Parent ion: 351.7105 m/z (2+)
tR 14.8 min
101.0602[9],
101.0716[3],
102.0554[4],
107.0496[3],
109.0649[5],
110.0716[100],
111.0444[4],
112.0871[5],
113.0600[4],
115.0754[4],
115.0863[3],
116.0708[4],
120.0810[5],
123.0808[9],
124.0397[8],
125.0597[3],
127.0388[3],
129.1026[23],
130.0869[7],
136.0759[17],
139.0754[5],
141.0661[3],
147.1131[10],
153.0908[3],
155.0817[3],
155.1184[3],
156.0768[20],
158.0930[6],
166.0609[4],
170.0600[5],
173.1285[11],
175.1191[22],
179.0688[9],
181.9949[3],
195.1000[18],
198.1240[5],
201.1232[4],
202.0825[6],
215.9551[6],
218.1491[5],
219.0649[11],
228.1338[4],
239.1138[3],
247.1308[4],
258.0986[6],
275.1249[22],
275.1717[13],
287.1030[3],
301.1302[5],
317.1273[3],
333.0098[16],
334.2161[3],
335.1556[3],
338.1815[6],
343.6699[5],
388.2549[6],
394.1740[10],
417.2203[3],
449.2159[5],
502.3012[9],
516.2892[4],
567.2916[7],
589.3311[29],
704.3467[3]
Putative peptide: LSNLGAK
Estimated confidence: high
Mods: none
Formula: C30H55N9O10
Precursor mass error: -1.1 ppm
Explained intensity: 21%
Backbone bonds with an ion: 6 of 6
Neutral mass: 701.406 Da
Order not shown by the fragments: none
Fragment matches: 147.1131 (y1), 218.1491 (y2), 275.1717 (y3), 388.2549 (y4), 502.3012 (y5), 589.3311 (y6), 201.1232 (b2), 129.1026 (y1-H2O), 130.0869 (y1-NH3), 173.1285 (a2)

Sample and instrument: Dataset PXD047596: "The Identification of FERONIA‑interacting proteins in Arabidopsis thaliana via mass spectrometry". Material from Arabidopsis thaliana was analysed. The protease here was trypsin. The mass spectrometer used was Q Exactive HF-X, with HCD as the fragmentation method.